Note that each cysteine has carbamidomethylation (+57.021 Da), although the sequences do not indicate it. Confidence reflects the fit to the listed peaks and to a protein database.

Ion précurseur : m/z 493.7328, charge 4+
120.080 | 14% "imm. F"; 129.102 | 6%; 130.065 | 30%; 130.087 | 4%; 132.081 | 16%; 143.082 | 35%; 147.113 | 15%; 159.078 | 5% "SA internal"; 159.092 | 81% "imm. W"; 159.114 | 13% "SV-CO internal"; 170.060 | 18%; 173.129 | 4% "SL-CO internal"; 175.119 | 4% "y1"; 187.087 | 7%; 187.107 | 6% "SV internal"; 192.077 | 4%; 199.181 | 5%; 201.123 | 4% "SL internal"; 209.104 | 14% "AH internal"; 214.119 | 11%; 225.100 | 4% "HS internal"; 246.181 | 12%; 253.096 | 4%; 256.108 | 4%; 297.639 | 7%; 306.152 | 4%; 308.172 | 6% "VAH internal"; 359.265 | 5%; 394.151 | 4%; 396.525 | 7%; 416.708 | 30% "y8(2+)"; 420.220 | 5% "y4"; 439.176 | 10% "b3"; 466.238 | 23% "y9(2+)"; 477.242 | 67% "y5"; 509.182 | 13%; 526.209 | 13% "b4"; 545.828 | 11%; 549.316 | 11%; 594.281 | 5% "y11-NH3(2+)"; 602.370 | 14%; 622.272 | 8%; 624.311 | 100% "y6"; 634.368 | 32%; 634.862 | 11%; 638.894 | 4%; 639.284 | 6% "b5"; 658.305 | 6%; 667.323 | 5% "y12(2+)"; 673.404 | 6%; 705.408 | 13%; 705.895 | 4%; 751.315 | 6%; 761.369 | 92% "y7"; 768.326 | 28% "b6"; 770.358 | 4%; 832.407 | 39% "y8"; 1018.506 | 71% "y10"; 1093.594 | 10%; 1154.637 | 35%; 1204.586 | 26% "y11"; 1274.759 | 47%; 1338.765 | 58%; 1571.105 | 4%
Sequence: WDHSLEWSVAHFGSASR (99%)
Mods: none
Precursor mass error: -0.1 ppm
Share of listed intensity explained: 58%
Cleavages seen: 12 of 16
From protein: Fatty acid synthase (LOC113498344, A0A7E5W0P0)
Position in protein: 848-864

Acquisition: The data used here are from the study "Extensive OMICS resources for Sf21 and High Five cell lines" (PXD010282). The study's record names Spodoptera frugiperda and Trichoplusia ni. Sample conditions: strain: High Five; material: cells; extract: tryptic peptides, high pH reversed-phase prefractionated; method: MaxQuant Andromeda peak list, HCD FTMS. The protease here was trypsin. The peak lists were processed by MaxQuant, which moves fragments of known charge to their 1+ m/z.